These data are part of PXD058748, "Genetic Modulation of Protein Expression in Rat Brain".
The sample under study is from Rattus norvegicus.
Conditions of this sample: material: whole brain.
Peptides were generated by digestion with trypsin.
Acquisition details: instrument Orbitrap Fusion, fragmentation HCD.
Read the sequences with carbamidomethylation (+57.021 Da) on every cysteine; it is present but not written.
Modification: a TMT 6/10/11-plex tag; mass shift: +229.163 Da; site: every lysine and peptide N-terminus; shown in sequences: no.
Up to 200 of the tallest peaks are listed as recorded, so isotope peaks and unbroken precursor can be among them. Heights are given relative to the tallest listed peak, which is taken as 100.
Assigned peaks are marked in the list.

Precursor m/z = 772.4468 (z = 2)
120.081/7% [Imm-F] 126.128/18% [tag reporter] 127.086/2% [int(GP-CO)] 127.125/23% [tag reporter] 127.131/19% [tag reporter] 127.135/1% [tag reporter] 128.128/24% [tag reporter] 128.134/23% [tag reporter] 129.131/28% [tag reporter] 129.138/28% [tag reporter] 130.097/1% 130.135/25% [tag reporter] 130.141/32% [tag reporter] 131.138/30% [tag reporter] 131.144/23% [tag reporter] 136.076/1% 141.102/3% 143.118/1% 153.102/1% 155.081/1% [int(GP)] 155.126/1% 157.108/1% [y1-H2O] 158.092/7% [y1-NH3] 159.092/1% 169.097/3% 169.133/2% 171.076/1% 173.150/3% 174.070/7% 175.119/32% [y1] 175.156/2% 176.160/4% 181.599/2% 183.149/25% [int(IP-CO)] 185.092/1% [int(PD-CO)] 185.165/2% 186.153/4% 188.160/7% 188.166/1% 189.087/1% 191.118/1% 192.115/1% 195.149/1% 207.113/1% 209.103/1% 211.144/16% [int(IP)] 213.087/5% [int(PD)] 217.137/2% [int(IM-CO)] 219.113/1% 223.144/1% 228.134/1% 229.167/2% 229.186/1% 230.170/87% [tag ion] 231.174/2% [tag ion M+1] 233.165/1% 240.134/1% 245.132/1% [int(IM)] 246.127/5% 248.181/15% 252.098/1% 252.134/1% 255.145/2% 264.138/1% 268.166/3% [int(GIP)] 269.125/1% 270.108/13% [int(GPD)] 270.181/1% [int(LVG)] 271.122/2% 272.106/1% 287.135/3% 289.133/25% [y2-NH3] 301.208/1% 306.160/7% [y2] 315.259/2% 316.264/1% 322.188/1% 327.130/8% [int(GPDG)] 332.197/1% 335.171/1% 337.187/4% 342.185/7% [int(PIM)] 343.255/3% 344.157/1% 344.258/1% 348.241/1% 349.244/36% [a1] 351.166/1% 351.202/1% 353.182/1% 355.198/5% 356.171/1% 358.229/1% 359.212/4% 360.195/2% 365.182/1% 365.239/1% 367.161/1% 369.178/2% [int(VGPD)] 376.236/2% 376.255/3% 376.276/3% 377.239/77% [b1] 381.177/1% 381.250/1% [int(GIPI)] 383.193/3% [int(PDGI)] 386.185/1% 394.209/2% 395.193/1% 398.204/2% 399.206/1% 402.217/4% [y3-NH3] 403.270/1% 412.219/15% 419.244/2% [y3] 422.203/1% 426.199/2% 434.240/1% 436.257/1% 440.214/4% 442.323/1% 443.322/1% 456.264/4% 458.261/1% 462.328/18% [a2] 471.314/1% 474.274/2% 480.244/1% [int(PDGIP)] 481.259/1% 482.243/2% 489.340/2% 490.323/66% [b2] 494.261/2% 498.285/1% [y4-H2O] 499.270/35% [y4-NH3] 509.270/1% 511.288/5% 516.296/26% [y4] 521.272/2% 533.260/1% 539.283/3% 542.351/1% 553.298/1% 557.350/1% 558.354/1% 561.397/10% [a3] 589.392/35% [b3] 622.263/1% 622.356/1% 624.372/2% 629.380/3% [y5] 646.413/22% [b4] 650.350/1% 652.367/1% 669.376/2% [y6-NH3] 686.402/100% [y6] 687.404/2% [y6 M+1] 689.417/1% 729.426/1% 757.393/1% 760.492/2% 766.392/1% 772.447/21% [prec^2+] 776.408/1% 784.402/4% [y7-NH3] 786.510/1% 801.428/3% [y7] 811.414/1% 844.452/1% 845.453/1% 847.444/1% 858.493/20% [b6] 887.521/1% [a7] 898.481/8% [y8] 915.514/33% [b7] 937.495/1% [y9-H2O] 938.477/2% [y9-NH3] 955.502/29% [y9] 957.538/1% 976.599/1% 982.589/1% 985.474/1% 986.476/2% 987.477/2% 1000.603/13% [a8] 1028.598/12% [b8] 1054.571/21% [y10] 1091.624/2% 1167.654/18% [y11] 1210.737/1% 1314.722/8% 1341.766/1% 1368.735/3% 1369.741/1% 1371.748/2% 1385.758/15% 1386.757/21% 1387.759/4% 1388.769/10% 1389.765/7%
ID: FLVGPDGIPIMR - 0.99
Mass error: -0.3 ppm
Explained intensity: 79%
Cleavages seen: 11 of 11
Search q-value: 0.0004
Species: Rattus norvegicus
Observed mass: 1542.879 Da